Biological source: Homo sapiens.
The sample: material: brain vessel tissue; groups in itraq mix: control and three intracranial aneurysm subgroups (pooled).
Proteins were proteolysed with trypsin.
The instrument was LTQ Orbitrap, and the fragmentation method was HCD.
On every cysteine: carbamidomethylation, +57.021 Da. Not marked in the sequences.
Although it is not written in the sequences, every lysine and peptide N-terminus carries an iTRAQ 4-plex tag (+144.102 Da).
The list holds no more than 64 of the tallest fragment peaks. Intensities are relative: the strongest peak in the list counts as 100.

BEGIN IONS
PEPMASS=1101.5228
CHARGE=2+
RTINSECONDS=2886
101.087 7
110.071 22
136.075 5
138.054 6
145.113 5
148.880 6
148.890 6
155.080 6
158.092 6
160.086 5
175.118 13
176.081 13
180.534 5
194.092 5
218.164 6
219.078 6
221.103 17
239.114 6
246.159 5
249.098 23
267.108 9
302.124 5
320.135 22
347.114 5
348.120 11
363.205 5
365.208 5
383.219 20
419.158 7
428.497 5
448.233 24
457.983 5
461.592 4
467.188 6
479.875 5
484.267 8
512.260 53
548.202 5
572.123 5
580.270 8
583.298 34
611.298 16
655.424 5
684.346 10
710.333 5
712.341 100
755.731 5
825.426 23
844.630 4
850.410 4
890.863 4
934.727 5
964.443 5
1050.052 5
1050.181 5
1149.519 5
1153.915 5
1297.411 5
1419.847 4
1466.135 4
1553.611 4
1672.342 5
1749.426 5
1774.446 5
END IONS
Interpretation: THEAEIVEGENHTYCIR
Confidence: 98%
Other candidates: none
Molecular formula: C90[13C]3H144N27[15N]O32S; Explained intensity: 63%; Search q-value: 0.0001; Source protein: Filamin-A (FLNA, P21333); Protein positions: 2185-2201; Taxon: Homo sapiens; Neutral mass: 2201.031 Da
Fragment assignments: 175.118 = y1 +R | 448.233 = y3 +CI | 611.298 = y4 +Y | 1149.519 = y9 | 246.159 = b1 +T | 383.219 = b2 +H | 512.260 = b3 +E | 583.298 = b4 +A | 712.341 = b5 +E | 825.426 = b6 +I | 158.092 = y1-NH3 | 365.208 = b2-H2O | 218.164 = a1 | 484.267 = a3 | 684.346 = a5 | 221.103 = int HT-H2O | 239.114 = int HT | 249.098 = int HE-H2O | 267.108 = int HE | 467.188 = int HEAE | 110.071 = imm H | 136.075 = imm Y